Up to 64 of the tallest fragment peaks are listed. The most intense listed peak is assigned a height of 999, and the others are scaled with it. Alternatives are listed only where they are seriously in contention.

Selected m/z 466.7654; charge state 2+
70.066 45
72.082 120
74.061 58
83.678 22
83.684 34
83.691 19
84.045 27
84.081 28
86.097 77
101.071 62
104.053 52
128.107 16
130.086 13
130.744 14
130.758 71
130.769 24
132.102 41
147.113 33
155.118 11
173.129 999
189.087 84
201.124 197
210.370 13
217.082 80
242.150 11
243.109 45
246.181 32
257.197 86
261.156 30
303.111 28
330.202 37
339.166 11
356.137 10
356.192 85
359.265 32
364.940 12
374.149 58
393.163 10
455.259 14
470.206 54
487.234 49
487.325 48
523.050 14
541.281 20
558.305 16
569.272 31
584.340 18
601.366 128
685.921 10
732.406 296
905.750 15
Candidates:
1) TVMNGALVK, secure, 99%
Modifications: none | Calculated monoisotopic mass: 931.5161 Da | Matched intensity: 71% | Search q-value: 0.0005 | Residues whose order the peaks leave open: T1-V2, G5-A6
Fragment matches: 72.082 [imm V] | 74.061 [a1] | 84.081 [imm K-NH3] | 86.097 [imm L/I] | 104.053 [imm M] | 130.086 [y1-NH3] | 147.113 [y1] | 173.129 [a2] | 201.124 [b2] | 242.150 [int(GAL)] | 243.109 [int(NGA)] | 246.181 [y2] | 303.111 [int(MNG)] | 356.192 [int(NGAL)] | 359.265 [y3] | 374.149 [int(MNGA)] | 487.325 [y5] | 584.340 [y6-NH3] | 601.366 [y6] | 732.406 [y7]

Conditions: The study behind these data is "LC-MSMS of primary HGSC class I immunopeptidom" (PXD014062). The sample was taken from Homo sapiens. Survey of the MHC class I immunopeptidome of primary high-grade serous ovarian cancer tumors to find tumor-specific antigens, including those from non-exonic and aberrantly expressed sequences. Each tumor was analysed separately, with some tumors injected twice; there are no treatment or control groups. The analysis was done without digesting the sample with a protease. Instrument: Q Exactive HF.